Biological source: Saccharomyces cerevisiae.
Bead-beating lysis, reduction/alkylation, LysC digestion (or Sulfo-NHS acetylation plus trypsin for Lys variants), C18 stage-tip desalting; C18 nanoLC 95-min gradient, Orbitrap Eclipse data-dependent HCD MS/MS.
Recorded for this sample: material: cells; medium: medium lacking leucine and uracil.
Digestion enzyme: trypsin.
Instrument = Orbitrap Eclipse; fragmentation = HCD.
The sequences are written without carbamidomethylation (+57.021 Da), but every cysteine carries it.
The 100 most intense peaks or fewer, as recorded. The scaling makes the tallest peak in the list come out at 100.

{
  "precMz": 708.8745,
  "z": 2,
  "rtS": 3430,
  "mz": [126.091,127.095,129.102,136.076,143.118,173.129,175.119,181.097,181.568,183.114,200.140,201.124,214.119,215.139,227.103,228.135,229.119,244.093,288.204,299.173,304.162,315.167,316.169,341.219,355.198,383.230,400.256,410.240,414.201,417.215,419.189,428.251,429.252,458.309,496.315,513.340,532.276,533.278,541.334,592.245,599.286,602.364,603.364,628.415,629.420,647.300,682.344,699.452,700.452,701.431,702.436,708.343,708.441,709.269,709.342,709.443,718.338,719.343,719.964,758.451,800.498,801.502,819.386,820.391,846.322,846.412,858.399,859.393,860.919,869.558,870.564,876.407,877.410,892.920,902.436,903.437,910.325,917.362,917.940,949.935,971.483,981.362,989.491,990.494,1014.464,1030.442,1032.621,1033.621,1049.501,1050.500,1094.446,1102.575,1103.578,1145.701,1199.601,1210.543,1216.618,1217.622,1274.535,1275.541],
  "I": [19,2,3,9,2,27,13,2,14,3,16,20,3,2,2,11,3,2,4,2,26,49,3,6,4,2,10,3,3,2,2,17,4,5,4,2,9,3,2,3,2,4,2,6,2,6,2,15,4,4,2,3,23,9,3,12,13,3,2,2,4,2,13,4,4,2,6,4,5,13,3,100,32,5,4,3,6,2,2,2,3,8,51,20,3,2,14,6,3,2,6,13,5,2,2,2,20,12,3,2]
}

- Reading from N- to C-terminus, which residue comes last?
  Arginine (R)

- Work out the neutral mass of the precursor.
  Taking the proton mass 1.00728 off the m/z and then multiplying by 2 gives 1415.734 Da.

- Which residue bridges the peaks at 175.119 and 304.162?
  Spacing 129.043 -> glutamate (E), residue mass 129.043.

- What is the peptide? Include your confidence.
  {"TVNLLGTADLDER": "near certain, 99%"}

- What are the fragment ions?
  175.119: y1+ | 304.162: y2+ | 419.189: y3+ | 532.276: y4+ | 647.300: y5+ | 718.338: y6+ | 819.386: y7+ | 876.407: y8+ | 989.491: y9+ | 1102.575: y10+ | 1216.618: y11+ | 201.124: b2+ | 315.167: b3+ | 428.251: b4+ | 541.334: b5+ | 858.399: y8-H2O+ | 971.483: y9-H2O+ | 1199.601: y11-NH3+ | 183.114: b2-H2O+ | 410.240: b4-H2O+ | 173.129: a2+ | 400.256: a4+ | 513.340: a5+ | 200.140: internal NL-CO | 214.119: internal VN | 228.135: internal NL | 229.119: internal DL | 341.219: internal NLL | 316.169: b3+ iso1 | 429.252: b4+ iso1 | 533.278: y4+ iso1 | 719.343: y6+ iso1 | 820.391: y7+ iso1 | 877.410: y8+ iso1 | 990.494: y9+ iso1 | 1103.578: y10+ iso1 | 1217.622: y11+ iso1

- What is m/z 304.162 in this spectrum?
  The ion y2+ accounts for m/z 304.162: the last 2 residues (ER), charge 1+.

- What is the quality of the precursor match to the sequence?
  Calculated m/z: 708.8701; error: +6.2 ppm.

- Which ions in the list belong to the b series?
  b2, b3, b4 and b5.

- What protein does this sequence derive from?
  U2 snRNP component HSH155 (HSH155, P49955), residues 544 to 556.